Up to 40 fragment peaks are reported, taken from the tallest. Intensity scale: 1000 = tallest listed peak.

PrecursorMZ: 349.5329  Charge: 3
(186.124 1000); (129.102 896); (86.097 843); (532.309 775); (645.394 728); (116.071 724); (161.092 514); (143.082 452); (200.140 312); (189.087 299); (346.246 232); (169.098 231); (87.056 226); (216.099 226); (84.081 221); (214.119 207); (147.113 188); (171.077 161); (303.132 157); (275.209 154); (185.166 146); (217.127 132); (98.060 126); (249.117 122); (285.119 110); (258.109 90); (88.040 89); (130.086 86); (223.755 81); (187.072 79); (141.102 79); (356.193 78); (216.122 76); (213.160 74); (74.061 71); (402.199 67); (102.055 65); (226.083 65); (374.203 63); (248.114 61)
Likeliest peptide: STNVLGEAKK - 99%
Modifications: none
Calculated mass: 1045.5768 Da
Explained intensity: 78%
Bond coverage: 7 of 9
Protein: Immunoglobulin G-binding protein A (spa, P38507)
Location: 136-145
Precursor neutral mass: 1045.577 Da
Order taken from the database: S1-T2, G6-E7
Fragment matches:
y1^2 74.06
imm. K-NH3 84.08
imm. L/I 86.10
imm. N 87.06
imm. E 102.06
y1-H2O 129.10
y1-NH3 130.09
y1 147.11
a2 161.09
b2-H2O 171.08
int VL-CO 185.17
int NV-CO 186.12
int GE 187.07
b2 189.09
int AK 200.14
int VL 213.16
int NV 214.12
int TN 216.10
int GEA 258.11
y2 275.21
b3-H2O 285.12
b3 303.13
y3 346.25
a4 374.20
b4 402.20
y5 532.31
y6 645.39

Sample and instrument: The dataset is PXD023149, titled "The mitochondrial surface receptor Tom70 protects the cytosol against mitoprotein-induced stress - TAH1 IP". Sample organism: Saccharomyces cerevisiae. Experimental condition: material: cell lysate; extract: GFP-Trap immunoprecipitate. Enzyme: trypsin. Note that the instrument was Q Exactive HF. Charge deconvolution was applied to those fragments whose charge was readable.